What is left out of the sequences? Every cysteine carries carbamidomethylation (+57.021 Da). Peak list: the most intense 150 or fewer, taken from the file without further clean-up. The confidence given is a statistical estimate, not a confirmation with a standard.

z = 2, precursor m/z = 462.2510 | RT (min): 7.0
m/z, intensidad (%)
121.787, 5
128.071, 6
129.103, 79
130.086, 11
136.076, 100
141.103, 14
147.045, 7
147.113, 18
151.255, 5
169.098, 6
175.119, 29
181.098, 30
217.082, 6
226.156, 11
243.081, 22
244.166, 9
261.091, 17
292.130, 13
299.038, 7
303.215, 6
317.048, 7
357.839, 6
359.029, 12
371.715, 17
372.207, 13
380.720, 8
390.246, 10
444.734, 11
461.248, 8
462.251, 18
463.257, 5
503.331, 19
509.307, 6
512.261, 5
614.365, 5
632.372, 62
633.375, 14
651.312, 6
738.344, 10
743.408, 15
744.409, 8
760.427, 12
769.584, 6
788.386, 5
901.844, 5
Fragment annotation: 175.119 = y1 +R; 303.215 = y2 +K; 390.246 = y3 +S; 503.331 = y4 +I; 632.372 = y5 +E; 760.427 = y6 +Q; 380.720 = y6(2+); 292.130 = b2 +YQ; 614.365 = y5-H2O; 743.408 = y6-NH3; 371.715 = y6-H2O(2+); 372.207 = y6-NH3(2+); 462.251 = parent(2+); 136.076 = immonium Y; 633.375 = y5 isotope; 744.409 = y6-NH3 isotope
Plausible peptides:
1. YQEISKR: 0.99
Mods: none | Precursor error: +0.2 ppm | Matched intensity: 50% | Cleavages seen: 6 of 6 | From protein: NADH dehydrogenase [ubiquinone] 1 alpha subcomplex subunit 7 (NDUFA7, O95182) | Position in protein: 28-34 | Species: Homo sapiens | Measured neutral mass: 922.487 Da | Order not shown by the fragments: none

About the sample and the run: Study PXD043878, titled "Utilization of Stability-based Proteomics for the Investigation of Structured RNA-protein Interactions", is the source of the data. The sample originates from Homo sapiens. The sample: strain: LNCaP; material: nuclear lysate. For digestion, trypsin was used. Fragment spectra were generated by HCD and measured on Orbitrap Exploris 480.